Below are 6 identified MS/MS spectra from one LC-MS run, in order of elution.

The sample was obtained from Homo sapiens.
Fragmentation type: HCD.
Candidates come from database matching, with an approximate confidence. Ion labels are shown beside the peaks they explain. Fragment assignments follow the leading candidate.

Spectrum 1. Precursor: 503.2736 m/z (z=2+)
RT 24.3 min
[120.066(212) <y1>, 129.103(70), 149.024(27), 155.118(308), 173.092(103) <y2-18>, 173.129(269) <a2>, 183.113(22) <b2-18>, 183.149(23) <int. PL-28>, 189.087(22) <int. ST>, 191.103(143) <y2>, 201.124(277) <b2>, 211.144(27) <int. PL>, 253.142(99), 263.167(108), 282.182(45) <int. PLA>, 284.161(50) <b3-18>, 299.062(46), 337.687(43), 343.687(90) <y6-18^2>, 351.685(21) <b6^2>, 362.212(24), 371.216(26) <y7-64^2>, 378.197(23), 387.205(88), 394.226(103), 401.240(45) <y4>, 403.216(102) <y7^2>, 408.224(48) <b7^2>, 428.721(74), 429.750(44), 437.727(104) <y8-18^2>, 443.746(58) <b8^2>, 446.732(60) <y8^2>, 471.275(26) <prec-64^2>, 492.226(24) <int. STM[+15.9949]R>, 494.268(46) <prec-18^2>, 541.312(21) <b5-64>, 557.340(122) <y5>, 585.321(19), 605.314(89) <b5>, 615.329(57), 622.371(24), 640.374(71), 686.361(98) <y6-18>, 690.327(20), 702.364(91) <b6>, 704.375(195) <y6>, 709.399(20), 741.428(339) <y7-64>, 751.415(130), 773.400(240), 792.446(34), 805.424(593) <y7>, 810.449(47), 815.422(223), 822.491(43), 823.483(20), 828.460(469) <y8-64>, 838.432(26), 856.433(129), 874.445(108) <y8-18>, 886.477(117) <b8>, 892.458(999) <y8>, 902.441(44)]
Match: ISTM[+15.9949]RPLAT
Reliability: 99%

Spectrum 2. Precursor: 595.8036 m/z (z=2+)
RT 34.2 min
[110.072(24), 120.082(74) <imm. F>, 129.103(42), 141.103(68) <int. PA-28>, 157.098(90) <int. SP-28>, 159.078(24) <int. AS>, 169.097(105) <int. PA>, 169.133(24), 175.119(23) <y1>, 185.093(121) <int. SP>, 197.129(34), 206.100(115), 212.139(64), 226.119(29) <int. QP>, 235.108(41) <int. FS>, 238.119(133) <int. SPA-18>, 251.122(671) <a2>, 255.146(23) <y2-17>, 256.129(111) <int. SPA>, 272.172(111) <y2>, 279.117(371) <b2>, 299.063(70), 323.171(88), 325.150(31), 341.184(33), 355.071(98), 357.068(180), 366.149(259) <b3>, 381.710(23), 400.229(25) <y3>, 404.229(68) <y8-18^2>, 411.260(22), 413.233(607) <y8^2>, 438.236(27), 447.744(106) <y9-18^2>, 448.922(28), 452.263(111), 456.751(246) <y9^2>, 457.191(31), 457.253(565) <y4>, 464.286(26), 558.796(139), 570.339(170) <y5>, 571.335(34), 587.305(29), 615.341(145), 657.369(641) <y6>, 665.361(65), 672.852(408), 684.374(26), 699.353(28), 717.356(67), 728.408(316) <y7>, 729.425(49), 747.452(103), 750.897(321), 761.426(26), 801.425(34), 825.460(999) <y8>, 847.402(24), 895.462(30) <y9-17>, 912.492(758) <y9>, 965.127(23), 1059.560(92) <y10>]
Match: MFSPASIGQPR
Reliability: 99%

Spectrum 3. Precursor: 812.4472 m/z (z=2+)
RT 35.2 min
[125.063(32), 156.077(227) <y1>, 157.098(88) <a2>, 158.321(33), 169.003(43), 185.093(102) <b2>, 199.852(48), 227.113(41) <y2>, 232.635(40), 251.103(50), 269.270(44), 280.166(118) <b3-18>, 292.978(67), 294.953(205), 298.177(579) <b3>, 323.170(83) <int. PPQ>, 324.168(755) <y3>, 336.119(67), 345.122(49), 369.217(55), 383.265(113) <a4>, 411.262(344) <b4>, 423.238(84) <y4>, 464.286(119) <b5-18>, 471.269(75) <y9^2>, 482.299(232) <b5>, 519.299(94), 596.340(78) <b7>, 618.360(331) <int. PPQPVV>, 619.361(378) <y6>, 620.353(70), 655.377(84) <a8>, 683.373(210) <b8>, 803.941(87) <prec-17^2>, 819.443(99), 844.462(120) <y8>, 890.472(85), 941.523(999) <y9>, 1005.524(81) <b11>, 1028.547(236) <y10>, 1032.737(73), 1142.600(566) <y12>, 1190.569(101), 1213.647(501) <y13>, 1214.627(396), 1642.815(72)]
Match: SPLLAGGSPPQPVVPAH
Reliability: 99%

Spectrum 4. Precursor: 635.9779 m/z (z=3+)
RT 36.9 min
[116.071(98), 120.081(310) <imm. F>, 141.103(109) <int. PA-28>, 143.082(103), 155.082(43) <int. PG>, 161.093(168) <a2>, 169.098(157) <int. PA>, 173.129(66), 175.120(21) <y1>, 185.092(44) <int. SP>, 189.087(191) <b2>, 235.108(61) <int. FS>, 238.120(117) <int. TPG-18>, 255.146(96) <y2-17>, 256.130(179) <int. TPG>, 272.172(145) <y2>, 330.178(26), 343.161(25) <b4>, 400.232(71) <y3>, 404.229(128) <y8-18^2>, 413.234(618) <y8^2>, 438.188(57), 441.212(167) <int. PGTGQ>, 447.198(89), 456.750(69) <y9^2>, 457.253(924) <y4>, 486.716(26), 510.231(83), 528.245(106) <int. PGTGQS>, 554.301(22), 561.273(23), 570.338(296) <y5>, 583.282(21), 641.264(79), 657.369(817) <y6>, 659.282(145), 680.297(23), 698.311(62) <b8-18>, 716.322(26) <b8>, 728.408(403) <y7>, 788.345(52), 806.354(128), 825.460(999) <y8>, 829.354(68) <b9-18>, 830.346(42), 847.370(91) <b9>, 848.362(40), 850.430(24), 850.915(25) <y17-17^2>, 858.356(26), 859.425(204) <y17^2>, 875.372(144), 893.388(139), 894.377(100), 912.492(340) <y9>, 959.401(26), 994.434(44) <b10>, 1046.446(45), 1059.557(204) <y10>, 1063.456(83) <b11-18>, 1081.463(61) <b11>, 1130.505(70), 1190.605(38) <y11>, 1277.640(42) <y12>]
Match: STPGTGQSMFSPASIGQPR
Reliability: 99%

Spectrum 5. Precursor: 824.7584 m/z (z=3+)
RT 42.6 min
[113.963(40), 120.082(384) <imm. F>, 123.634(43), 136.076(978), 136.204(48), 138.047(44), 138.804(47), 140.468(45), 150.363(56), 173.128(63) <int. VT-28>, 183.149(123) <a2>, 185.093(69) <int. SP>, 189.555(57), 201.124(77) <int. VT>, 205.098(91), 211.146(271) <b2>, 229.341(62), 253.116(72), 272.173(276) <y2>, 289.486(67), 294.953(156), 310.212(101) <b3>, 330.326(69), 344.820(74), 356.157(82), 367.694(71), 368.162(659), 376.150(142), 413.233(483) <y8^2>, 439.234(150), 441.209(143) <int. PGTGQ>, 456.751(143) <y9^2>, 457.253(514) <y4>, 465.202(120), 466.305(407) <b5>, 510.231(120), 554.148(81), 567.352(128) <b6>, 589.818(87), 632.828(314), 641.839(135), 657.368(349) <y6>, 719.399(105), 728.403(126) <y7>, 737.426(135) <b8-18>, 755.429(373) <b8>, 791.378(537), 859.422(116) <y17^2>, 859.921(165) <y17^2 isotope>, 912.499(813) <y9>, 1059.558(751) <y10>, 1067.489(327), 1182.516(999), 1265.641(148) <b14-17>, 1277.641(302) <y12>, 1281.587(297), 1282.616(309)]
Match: PLVGVTSTPGTGQSMFSPASIGQPR
Reliability: 99%

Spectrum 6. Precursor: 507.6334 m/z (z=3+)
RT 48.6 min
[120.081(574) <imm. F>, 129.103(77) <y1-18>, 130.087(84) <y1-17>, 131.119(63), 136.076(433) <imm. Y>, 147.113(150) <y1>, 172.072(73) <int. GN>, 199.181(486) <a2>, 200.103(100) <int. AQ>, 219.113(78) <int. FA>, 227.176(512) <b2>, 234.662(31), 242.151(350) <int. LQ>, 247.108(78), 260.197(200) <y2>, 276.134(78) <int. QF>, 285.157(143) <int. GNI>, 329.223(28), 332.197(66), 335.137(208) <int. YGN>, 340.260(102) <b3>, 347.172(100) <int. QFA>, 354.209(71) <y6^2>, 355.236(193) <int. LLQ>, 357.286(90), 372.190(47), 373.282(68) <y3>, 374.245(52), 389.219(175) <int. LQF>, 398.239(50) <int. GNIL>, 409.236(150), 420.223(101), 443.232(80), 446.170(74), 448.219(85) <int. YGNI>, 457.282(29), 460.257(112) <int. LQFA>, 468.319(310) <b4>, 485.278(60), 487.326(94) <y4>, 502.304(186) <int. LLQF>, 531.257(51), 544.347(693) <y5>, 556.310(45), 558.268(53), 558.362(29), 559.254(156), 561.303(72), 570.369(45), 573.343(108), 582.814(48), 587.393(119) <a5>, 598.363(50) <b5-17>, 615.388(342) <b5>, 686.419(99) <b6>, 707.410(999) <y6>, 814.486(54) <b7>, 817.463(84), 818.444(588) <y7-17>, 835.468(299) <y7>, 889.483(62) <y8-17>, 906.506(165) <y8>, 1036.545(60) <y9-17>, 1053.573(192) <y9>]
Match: ILLQFAQYGNILK
Reliability: 99%